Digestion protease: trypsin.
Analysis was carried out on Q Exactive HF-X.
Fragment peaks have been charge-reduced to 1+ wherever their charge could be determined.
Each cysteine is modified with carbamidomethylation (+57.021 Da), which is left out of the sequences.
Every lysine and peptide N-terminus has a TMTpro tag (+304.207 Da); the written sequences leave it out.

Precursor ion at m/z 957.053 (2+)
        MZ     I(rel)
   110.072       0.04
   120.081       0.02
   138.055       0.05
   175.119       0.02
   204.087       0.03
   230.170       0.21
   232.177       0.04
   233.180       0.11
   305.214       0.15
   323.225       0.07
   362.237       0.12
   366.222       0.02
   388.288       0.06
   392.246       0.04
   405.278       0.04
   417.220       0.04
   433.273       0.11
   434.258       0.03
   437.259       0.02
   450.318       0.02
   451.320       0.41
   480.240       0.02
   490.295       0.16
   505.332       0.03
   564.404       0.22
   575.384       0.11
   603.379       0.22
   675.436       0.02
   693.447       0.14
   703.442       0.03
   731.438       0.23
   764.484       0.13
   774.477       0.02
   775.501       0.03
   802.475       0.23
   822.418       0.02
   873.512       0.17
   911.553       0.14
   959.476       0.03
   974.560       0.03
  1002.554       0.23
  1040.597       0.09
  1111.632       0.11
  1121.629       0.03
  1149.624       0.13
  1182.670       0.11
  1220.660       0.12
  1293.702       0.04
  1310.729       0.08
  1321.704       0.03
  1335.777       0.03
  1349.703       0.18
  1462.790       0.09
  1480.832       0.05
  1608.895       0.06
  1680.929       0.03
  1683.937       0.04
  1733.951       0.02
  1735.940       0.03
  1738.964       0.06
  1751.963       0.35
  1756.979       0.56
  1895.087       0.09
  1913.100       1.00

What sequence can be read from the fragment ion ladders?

The precursor, m/z 957.053 with charge state 2+, has neutral mass 1912.091 Da.

In the y series, reading runs from the C-terminus and begins at water plus a proton (19.018):
y1 451.320: +432.302 = K(+304.21)
y2 564.404: +113.084 = L/I
y3 693.447: +129.043 = E
y4 764.484: +71.037 = A
y5 911.553: +147.069 = F
y6 1040.597: +129.044 = E
y7 1111.632: +71.035 = A
y8 1182.670: +71.038 = A
y9 1310.729: +128.059 = Q
y11 1480.832: +170.103 = possibly A + V, or G + L/I (order not shown)
Step from the final y ion to the whole peptide (MH+): 432.27 = possibly Q, or A + G, after taking off the terminal +304.21 (order not shown)

Take a proton (1.007) as the start and read the b series from the N-terminus:
b1 362.237: +361.230 = G with the terminal +304.21
b2 433.273: +71.036 = A
b3 490.295: +57.022 = G
b4 603.379: +113.084 = L/I
b5 731.438: +128.059 = Q
b6 802.475: +71.037 = A
b7 873.512: +71.037 = A
b8 1002.554: +129.042 = E
b9 1149.624: +147.070 = F
b10 1220.660: +71.036 = A
b11 1349.703: +129.043 = E
b12 1462.790: +113.087 = L/I
From the last b ion up to MH+ less water: 432.30 = K(+304.21)

Calculated mass 1912.092 Da; matched peptide GAGIQAAEFAELK. Telling L from I takes more than these masses.

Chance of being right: 99%
Explained peaks: 451.320: y1, 564.404: y2, 693.447: y3, 764.484: y4, 911.553: y5, 1040.597: y6, 1111.632: y7, 1182.670: y8, 1310.729: y9, 1480.832: y11, 362.237: b1, 433.273: b2, 490.295: b3, 603.379: b4, 731.438: b5, 802.475: b6, 873.512: b7, 1002.554: b8, 1149.624: b9, 1220.660: b10, 1349.703: b11, 1462.790: b12, 675.436: y3-H2O, 1293.702: y9-NH3, 405.278: a2, 575.384: a4, 703.442: a5, 774.477: a6, 974.560: a8, 1121.629: a9, 1321.704: a11, 1913.100: precursor, 120.081: Imm-F, 305.214: whole tag